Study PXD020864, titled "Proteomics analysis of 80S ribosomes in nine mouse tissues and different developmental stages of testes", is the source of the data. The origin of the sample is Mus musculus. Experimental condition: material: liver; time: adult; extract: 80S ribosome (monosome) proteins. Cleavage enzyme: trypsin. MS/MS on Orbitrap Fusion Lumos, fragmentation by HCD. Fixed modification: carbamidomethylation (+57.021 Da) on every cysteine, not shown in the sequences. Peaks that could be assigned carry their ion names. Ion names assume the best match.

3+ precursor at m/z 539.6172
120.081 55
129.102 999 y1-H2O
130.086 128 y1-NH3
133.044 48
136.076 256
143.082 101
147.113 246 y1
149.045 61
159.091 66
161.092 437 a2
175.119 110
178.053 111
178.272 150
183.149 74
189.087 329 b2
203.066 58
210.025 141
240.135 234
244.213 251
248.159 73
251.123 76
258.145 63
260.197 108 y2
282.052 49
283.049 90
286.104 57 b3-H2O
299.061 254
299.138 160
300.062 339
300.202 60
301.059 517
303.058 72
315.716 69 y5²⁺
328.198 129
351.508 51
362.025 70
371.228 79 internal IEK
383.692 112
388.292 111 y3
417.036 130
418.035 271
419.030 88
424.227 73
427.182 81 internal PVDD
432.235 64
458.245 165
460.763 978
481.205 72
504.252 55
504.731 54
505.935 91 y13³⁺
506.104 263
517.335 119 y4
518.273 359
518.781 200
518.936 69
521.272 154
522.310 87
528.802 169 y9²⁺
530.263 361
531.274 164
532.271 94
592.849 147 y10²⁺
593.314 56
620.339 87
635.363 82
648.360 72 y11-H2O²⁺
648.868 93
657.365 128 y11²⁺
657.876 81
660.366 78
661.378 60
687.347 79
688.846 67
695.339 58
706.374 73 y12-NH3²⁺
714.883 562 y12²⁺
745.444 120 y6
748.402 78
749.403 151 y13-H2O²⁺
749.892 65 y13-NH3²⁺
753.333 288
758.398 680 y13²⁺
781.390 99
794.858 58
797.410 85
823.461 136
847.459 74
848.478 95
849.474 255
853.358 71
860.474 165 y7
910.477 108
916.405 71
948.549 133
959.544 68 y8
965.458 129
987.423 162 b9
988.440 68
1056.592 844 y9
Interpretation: TSDEKPVDDIEKIK - 99%
Chemical formula: C69H117N17O27
Monoisotopic mass: 1615.8305 Da
Mass error: -0.4 ppm
Cleavages seen: 13 of 13
Residues the ladder does not order: none